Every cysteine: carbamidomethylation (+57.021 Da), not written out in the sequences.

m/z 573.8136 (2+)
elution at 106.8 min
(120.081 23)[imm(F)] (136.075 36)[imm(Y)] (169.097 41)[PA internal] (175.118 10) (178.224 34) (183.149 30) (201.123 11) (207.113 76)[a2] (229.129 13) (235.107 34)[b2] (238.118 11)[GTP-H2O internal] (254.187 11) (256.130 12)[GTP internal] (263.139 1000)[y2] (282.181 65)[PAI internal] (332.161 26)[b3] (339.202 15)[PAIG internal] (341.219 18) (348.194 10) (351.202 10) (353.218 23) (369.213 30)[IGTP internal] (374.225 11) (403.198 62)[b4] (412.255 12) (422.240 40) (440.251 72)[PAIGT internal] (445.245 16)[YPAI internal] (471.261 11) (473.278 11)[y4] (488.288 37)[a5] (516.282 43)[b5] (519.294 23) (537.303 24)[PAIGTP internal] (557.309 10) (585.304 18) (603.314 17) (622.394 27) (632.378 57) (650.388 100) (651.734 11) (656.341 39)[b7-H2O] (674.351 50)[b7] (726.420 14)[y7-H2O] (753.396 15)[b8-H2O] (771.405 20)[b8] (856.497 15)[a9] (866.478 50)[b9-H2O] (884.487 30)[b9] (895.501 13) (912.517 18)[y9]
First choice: AYPAIGTPIPF, probability 0.99
Calculated mass: 1145.6121 Da; Cleavages seen: 7 of 10; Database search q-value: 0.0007; Observed mass: 1145.613 Da; Order taken from the database: A1-Y2, G6-T7, P10-F11

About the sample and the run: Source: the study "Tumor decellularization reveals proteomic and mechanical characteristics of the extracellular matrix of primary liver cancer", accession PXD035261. The sample was obtained from Homo sapiens. Proteins were digested with trypsin. The instrument in this experiment was Orbitrap Fusion Lumos; ions were fragmented by HCD.